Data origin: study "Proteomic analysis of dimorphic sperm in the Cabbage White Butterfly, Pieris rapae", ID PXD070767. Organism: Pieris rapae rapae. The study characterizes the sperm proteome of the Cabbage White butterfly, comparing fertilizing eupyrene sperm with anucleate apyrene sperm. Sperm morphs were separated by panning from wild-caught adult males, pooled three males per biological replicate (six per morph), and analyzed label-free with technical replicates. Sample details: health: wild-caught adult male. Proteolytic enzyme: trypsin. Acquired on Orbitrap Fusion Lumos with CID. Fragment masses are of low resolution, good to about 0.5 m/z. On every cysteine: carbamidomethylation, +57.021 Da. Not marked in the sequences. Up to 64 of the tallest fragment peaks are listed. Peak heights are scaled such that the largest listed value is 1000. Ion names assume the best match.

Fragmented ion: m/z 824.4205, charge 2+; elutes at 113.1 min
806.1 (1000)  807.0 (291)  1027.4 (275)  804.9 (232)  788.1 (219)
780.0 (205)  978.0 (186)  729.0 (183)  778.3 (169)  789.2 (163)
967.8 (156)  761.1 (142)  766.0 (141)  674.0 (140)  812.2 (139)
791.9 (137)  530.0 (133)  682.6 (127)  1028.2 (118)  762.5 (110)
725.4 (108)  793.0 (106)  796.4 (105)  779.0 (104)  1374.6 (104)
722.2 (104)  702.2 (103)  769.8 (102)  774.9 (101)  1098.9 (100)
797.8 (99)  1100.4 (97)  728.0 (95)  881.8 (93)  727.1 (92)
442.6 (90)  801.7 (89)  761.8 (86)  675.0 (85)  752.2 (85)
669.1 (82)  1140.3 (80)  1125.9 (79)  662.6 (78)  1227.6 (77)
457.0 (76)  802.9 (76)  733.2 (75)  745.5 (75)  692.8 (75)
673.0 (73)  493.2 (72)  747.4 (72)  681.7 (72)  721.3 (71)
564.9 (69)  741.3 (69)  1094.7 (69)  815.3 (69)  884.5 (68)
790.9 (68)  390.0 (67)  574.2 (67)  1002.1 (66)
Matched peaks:
precursor-H2O^2+: 815.3
y8: 1027.4
b9: 1100.4
y9: 1140.3
y10: 1227.6
y11: 1374.6
Candidate sequences:
1) CIFSIFSMNFILR (90%)
Molecular formula: C77H118N18O18S2; Calculated monoisotopic mass: 1646.8313 Da; Precursor mass error: -2.9 ppm; Intensity explained: 9%; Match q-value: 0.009; Observed mass: 1646.826 Da; Order not fixed by the main ion series: C1-I2, F6-N9, F10-R13